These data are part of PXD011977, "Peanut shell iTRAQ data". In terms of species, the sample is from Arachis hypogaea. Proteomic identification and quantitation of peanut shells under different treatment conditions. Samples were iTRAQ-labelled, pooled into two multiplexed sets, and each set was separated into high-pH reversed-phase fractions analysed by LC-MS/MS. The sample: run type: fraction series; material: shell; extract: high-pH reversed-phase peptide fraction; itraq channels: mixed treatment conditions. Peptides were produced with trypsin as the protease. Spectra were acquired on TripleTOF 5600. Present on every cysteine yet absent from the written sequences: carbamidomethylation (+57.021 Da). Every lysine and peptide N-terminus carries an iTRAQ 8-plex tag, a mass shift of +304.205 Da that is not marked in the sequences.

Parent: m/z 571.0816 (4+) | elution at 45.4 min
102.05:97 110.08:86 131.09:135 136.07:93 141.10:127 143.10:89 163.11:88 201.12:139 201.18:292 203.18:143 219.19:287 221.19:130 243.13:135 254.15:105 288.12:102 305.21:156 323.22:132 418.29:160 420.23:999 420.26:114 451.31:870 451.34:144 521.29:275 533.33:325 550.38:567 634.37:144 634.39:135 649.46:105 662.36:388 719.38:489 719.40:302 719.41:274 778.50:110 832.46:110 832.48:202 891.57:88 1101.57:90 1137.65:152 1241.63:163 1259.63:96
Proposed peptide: DLEGLTEGASIIEVVK
Confidence: firm
Elemental formula: C87[13C]14H173N23[15N]2O33
Calculated mass: 2280.3038 Da
Backbone bonds with an ion: 10 of 15
Explained peaks:
y1	451.31
y2	550.38
y3	649.46
y4	778.50
y5	891.57
b1	420.23
b2	533.33
b3	662.36
b4	719.38
b5	832.48
b8-H2O	1101.57
b10-H2O	1259.63
a3	634.37
int. LE	243.13
int. TEG	288.12
E immonium	102.05
tag ion	305.21